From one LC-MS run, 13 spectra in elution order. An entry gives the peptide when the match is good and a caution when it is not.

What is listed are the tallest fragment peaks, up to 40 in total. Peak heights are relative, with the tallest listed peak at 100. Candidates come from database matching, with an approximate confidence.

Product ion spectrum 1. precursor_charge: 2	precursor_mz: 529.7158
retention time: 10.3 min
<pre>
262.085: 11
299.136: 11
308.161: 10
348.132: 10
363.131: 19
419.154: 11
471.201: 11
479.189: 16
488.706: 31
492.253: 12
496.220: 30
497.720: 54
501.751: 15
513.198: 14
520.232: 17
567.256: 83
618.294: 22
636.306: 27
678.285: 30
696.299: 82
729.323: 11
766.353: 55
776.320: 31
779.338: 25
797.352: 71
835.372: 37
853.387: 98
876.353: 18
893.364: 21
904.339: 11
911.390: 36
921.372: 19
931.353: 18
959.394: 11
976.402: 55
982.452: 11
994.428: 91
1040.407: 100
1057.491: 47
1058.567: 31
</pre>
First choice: M[Oxidation]NTEAW[Dioxidation]MK (confidence 0.80); M[Oxidation]NTEAWM[Dioxidation]K (confidence 0.10)
The site of the modification is ambiguous.
Organism: Akkermansia muciniphila
What each peak is, assuming the first: 262.085 = b2 | 299.136 = b3-CH4SO | 363.131 = b3 | 419.154 = internal-EAW[Dioxidation] | 479.189 = y3-NH3 | 496.220 = y3 | 497.720 = parent-CH4SO++ | 567.256 = y4 | 678.285 = y5-H2O | 696.299 = y5 | 779.338 = y6-H2O | 797.352 = y6 | 911.390 = y7

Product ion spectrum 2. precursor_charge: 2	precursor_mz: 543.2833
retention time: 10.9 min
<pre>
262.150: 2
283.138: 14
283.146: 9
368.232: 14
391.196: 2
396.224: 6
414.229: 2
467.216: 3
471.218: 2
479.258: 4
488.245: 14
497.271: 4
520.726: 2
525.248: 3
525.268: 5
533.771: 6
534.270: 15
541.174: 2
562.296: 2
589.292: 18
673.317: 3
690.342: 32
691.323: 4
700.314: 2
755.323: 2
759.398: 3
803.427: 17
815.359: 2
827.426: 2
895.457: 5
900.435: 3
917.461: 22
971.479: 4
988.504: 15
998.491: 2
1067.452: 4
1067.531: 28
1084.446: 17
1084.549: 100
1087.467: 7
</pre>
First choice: PANLTTPESR (confidence 0.99)
Monoisotopic mass: 1084.5513 Da
Error: +0.7 ppm
Explained intensity: 44%
Organism: Akkermansia muciniphila
What each peak is: 262.150 = y2 | 283.138 = b3 | 391.196 = y3 | 396.224 = b4 | 471.218 = y4-NH3 | 479.258 = b5-H2O | 488.245 = y4 | 497.271 = b5 | 534.270 = parent-H2O++ | 589.292 = y5 | 673.317 = y6-NH3 | 690.342 = y6 | 803.427 = y7 | 900.435 = y8-NH3 | 917.461 = y8 | 971.479 = y9-NH3 | 988.504 = y9

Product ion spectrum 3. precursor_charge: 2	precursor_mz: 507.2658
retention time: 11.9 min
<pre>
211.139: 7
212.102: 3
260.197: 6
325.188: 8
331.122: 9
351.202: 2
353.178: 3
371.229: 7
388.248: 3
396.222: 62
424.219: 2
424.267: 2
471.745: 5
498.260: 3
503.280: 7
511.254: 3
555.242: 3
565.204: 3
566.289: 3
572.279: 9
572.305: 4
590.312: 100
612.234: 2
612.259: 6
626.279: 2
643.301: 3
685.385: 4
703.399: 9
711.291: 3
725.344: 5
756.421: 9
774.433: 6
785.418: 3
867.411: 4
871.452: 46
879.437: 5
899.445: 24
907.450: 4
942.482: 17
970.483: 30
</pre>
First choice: AAD[Dehydrated]ALSDQLK (confidence 0.90)
Monoisotopic mass: 1012.5189 Da
Error: -1.9 ppm
Explained intensity: 72%
Organism: Akkermansia muciniphila
What each peak is: 212.102 = a3 | 260.197 = y2 | 331.122 = internal-SDQ | 353.178 = internal-AD[Dehydrated]AL | 371.229 = y3-NH3 | 388.248 = y3 | 396.222 = a5 | 424.219 = b5 | 471.745 = y9++ | 498.260 = parent-H2O++ | 503.280 = y4 | 511.254 = b6 | 572.305 = y5-H2O | 590.312 = y5 | 626.279 = b7 | 685.385 = y6-H2O | 703.399 = y6 | 756.421 = y7-H2O | 774.433 = y7 | 867.411 = b9 | 871.452 = y8 | 942.482 = y9

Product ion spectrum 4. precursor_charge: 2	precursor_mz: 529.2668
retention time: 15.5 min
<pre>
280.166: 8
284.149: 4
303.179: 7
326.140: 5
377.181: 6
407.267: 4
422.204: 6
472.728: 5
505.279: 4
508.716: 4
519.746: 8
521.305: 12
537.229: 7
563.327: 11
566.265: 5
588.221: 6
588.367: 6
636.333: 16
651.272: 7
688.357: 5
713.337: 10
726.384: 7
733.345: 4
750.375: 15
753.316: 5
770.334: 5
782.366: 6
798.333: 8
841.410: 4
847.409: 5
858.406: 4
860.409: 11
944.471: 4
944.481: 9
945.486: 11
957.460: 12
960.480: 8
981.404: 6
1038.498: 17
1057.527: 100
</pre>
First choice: PN[Ammonia-loss]INDNFLK (confidence 0.70); another sequence or form (confidence 0.30)
What each peak is: 280.166 = a3 | 407.267 = y3 | 422.204 = b4 | 521.305 = y4 | 537.229 = b5 | 636.333 = y5 | 651.272 = b6 | 733.345 = y6-NH3 | 750.375 = y6 | 798.333 = b7 | 960.480 = y8 | 1057.527 = parent

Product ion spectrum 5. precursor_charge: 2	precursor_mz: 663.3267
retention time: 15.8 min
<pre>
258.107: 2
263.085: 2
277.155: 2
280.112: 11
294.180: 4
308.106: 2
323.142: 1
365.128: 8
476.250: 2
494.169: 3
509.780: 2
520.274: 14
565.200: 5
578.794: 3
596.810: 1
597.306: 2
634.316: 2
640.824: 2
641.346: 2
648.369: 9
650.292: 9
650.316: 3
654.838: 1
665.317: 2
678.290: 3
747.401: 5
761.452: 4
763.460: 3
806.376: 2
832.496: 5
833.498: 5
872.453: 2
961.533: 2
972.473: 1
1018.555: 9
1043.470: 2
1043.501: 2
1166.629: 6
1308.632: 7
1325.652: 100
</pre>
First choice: C[Carbamidomethyl]FGEALKPEFK (confidence 0.99)
Monoisotopic mass: 1324.6486 Da
Error: -7.3 ppm
Explained intensity: 79%
Organism: Akkermansia muciniphila
What each peak is: 258.107 = internal-GEA | 277.155 = y2-NH3 | 280.112 = a2 | 294.180 = y2 | 308.106 = b2 | 365.128 = b3 | 494.169 = b4 | 509.780 = y9++ | 520.274 = y4 | 565.200 = b5 | 648.369 = y5 | 650.292 = a6 | 678.290 = b6 | 761.452 = y6 | 806.376 = b7 | 832.496 = y7 | 833.498 = y7 isotope | 961.533 = y8 | 1018.555 = y9 | 1325.652 = parent

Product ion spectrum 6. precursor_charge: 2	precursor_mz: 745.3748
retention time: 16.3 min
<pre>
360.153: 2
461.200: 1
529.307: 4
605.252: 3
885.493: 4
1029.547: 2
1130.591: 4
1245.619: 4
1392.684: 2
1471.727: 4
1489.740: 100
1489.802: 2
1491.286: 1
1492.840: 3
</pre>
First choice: PFDTGSPMKPSGIR (confidence 0.90)
Monoisotopic mass: 1488.7395 Da
Error: -3.0 ppm
Explained intensity: 93%
Organism: Akkermansia muciniphila
What each peak is: 360.153 = b3 | 461.200 = b4 | 529.307 = y5 | 605.252 = b6 | 885.493 = y8 | 1029.547 = y10 | 1130.591 = y11 | 1245.619 = y12 | 1392.684 = y13 | 1489.740 = parent

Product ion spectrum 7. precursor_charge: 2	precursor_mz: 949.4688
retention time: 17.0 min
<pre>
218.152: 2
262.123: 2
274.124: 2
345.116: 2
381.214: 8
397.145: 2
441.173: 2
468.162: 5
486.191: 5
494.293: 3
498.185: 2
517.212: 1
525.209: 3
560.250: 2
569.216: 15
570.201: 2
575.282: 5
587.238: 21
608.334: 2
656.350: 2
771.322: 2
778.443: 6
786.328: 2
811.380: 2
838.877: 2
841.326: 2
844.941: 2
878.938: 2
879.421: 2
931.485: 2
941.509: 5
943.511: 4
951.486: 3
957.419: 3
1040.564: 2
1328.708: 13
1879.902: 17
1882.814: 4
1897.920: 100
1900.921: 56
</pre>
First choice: AAN[Deamidated]GGNTPSSVYLGNIYAK (confidence 0.60); AAN[Deamidated]GGNTPSSVYLGNLYAK (confidence 0.30); AANGGN[Deamidated]TPSSVYLGNIYAK (confidence 0.05)
What each peak is, assuming the first: 218.152 = y2 | 381.214 = y3 | 486.191 = b6 | 494.293 = y4 | 570.201 = b7-NH3 | 587.238 = b7 | 608.334 = y5 | 656.350 = y12++ | 771.322 = b9 | 778.443 = y7 | 841.326 = b10-NH3 | 941.509 = y8 | 957.419 = b11 | 1040.564 = y9 | 1897.920 = parent

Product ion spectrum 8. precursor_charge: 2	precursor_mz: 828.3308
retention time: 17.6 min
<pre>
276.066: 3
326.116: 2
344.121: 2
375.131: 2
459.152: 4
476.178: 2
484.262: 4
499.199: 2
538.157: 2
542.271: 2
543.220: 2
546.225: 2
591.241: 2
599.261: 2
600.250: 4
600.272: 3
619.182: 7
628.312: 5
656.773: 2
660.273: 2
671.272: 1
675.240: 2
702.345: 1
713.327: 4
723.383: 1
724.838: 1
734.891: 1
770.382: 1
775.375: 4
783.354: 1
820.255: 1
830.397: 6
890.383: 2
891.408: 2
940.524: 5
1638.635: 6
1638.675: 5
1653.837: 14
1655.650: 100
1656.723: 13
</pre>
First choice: C[Pyro-carbamidomethyl]TVDC[Carbamidomethyl]FDFSGHATR (confidence 0.40); another sequence or form (confidence 0.60)
What each peak is: 326.116 = b3-H2O | 344.121 = b3 | 459.152 = b4 | 484.262 = y4 | 599.261 = y10++ | 619.182 = b5 | 628.312 = y6 | 656.773 = y11++ | 775.375 = y7 | 1655.650 = parent

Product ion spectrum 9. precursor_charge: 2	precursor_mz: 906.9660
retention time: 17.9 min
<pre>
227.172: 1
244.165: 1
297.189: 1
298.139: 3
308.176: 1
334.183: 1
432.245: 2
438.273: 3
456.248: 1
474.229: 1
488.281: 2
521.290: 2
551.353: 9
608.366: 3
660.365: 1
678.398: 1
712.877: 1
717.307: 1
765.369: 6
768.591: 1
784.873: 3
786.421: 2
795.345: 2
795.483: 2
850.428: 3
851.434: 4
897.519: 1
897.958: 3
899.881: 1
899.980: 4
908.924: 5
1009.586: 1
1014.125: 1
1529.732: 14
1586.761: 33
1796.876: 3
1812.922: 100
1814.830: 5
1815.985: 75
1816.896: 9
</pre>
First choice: LIGPGIGSVSEEDAEAIR (confidence 0.85); another sequence or form (confidence 0.15)
Monoisotopic mass: 1811.9265 Da
Error: -5.0 ppm
Explained intensity: 57%
Organism: Akkermansia muciniphila
What each peak is: 227.172 = b2 | 438.273 = b5 | 488.281 = y4 | 551.353 = b6 | 608.366 = b7 | 765.369 = y15++ | 784.873 = y16-H2O++ | 850.428 = y17++ | 897.958 = parent-H2O++ | 1529.732 = y15 | 1586.761 = y16 | 1812.922 = parent

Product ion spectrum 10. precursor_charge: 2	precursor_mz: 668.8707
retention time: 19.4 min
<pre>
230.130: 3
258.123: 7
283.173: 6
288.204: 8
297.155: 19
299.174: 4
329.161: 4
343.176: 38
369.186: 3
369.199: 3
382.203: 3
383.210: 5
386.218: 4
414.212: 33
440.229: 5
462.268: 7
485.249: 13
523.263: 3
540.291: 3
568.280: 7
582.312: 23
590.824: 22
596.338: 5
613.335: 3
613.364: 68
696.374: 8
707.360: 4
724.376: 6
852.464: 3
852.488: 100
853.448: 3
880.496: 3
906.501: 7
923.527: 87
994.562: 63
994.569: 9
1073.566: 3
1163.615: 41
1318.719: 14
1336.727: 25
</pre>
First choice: GVWAAGT[Dehydrated]VPVEIR (confidence 0.85); another sequence or form (confidence 0.15)
Monoisotopic mass: 1335.7299 Da
Error: -2.3 ppm
Explained intensity: 76%
Organism: Akkermansia muciniphila
What each peak is: 230.130 = internal-WA-CO | 258.123 = internal-WA | 288.204 = y2 | 329.161 = internal-WAA | 343.176 = b3 | 386.218 = a4 | 414.212 = b4 | 462.268 = y9++ | 485.249 = b5 | 582.312 = y11-NH3++ | 590.824 = y11++ | 596.338 = y5-NH3 | 613.364 = y5 | 724.376 = b8 | 852.488 = y8 | 906.501 = y9-NH3 | 923.527 = y9 | 994.569 = y10 | 1163.615 = y11-NH3 | 1336.727 = parent

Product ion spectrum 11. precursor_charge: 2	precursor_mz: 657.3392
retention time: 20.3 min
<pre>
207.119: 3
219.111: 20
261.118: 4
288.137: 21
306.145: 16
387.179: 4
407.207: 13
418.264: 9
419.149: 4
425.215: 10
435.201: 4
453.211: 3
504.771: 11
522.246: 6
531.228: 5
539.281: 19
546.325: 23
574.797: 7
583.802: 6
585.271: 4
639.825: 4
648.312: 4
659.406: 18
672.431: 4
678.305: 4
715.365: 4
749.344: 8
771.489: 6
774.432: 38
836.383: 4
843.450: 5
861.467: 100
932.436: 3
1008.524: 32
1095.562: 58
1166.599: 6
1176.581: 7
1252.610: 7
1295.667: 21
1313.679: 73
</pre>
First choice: FASFSDLQSALK (confidence 0.99)
Monoisotopic mass: 1312.6663 Da
Error: -1.9 ppm
Explained intensity: 68%
Organism: Akkermansia muciniphila
What each peak is: 219.111 = b2 | 288.137 = b3-H2O | 306.145 = b3 | 418.264 = y4 | 425.215 = a4 | 435.201 = b4-H2O | 453.211 = b4 | 504.771 = y9++ | 539.281 = y10-H2O++ | 546.325 = y5 | 574.797 = y11-H2O++ | 583.802 = y11++ | 659.406 = y6 | 774.432 = y7 | 843.450 = y8-H2O | 861.467 = y8 | 1008.524 = y9 | 1095.562 = y10 | 1166.599 = y11

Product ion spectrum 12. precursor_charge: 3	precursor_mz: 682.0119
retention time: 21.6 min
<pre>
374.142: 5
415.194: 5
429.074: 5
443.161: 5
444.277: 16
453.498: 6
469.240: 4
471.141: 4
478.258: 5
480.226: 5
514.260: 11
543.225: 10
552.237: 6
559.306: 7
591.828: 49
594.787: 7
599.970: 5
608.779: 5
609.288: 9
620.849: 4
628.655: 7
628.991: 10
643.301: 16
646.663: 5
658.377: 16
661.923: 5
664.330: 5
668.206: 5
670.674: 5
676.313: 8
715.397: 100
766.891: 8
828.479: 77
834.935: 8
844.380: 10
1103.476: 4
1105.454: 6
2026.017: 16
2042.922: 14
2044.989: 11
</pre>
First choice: AASQGVEGSGW[Oxidation]GILGVDPISK (confidence 0.70); another sequence or form (confidence 0.30)
What each peak is: 415.194 = b5 | 444.277 = y4 | 514.260 = b6 | 559.306 = y5 | 591.828 = y11-H2O++ | 643.301 = b7 | 658.377 = y6 | 715.397 = y7 | 828.479 = y8 | 834.935 = y17-H2O++ | 844.380 = b10 | 1103.476 = b12

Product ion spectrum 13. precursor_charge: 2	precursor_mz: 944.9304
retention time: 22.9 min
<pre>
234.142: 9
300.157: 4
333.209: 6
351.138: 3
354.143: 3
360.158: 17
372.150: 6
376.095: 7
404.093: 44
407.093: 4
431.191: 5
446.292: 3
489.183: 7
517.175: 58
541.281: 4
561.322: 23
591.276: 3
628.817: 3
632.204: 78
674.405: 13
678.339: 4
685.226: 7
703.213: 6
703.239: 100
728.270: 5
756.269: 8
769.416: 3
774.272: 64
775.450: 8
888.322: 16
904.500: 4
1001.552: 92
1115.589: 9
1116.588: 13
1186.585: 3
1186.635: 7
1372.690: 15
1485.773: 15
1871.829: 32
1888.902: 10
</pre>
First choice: C[Pyro-carbamidomethyl]EMLDAANPETIDLVSK (confidence 0.70); another sequence or form (confidence 0.30)
What each peak is: 234.142 = y2 | 333.209 = y3 | 360.158 = internal-MLD | 372.150 = internal-DAAN | 376.095 = a3 | 404.093 = b3 | 431.191 = internal-MLDA | 446.292 = y4 | 489.183 = a4 | 517.175 = b4 | 561.322 = y5 | 632.204 = b5 | 674.405 = y6 | 678.339 = y13-NH3++ | 685.226 = b6-H2O | 703.239 = b6 | 756.269 = b7-H2O | 774.272 = b7 | 775.450 = y7 | 888.322 = b8 | 904.500 = y8 | 1001.552 = y9 | 1115.589 = y10 | 1186.635 = y11 | 1372.690 = y13 | 1485.773 = y14

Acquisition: Sample from Akkermansia muciniphila ATCC BAA-835. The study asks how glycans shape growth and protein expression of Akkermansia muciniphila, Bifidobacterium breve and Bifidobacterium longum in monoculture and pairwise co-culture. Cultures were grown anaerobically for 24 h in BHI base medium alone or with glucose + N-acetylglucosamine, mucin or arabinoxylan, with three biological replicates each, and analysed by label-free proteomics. Sample details: strain: ATCC BAA-835; treatment: monoculture; medium: BHI base medium; material: cell pellet; time: 24 h. Digestion enzyme: trypsin. Which instrument? timsTOF Pro.